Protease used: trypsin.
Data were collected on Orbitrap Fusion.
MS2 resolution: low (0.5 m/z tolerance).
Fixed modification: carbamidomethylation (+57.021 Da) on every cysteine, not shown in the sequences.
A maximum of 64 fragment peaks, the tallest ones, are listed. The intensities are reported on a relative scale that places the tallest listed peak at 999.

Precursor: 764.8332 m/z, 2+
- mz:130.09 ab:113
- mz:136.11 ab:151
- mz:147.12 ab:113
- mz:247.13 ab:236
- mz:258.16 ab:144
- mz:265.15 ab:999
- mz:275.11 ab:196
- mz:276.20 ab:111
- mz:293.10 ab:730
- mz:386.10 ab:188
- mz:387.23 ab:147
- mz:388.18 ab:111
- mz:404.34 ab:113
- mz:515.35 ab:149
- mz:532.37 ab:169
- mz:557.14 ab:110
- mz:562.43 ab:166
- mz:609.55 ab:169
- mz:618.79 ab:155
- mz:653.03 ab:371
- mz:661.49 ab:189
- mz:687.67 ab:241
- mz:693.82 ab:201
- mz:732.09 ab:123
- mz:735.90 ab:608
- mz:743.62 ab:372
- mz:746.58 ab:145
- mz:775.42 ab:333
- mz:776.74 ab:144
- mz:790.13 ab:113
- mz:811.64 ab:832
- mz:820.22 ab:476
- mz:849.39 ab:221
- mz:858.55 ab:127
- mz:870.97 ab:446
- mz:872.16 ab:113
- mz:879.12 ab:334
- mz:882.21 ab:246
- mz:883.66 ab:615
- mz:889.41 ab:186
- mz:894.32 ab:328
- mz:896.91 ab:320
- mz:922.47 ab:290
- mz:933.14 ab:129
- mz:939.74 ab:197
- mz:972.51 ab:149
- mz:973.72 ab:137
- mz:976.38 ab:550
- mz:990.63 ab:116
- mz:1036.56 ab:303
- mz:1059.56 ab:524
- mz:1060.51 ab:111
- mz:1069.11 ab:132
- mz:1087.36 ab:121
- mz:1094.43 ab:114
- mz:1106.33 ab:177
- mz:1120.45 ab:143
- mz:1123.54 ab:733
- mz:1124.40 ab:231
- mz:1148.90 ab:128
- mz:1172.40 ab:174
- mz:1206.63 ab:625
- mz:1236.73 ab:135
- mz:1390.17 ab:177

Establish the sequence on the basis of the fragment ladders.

The precursor ion (m/z 764.8332, charge 2+) has a neutral mass of 1527.652 Da.

y series, C-terminal end first, starting from the mass of water plus a proton (19.018):
y1 147.12: +128.10 = K/Q
y2 276.20: +129.08 = E
y3 404.34: +128.14 = K/Q
y4 532.37: +128.03 = K/Q
y5 661.49: +129.12 = E
y6 775.42: +113.93 = N
y7 922.47: +147.05 = perhaps F, or M(+15.99)
y8 1036.56: +114.09 = N
y9 1123.54: +86.98 = S
y10 1236.73: +113.19 = L/I
Gap from the last y ion to MH+: 291.93 = maybe E + Y; order not shown

Combined: {291.93}LSN{147.05}NE(K/Q)(K/Q)E(K/Q). These steps give only the mass of each gap. Read L as L or I.

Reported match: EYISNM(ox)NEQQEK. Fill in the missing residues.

EY weighs 292.106, for the gap of 291.93.
M(ox) weighs 147.035, for the gap of 147.05.
Its calculated mass is 1527.651 Da, and the precursor gives 1527.652.

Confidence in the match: 0.99
Marked peaks:
m/z 147.12: y1
m/z 276.20: y2
m/z 404.34: y3
m/z 532.37: y4
m/z 661.49: y5
m/z 775.42: y6
m/z 922.47: y7
m/z 1036.56: y8
m/z 1123.54: y9
m/z 562.43: y9++
m/z 1236.73: y10
m/z 618.79: y10++
m/z 293.10: b2
m/z 258.16: y2-H2O
m/z 515.35: y4-NH3
m/z 275.11: b2-H2O
m/z 265.15: a2
m/z 136.11: Imm-Y
m/z 1124.40: y9 isotope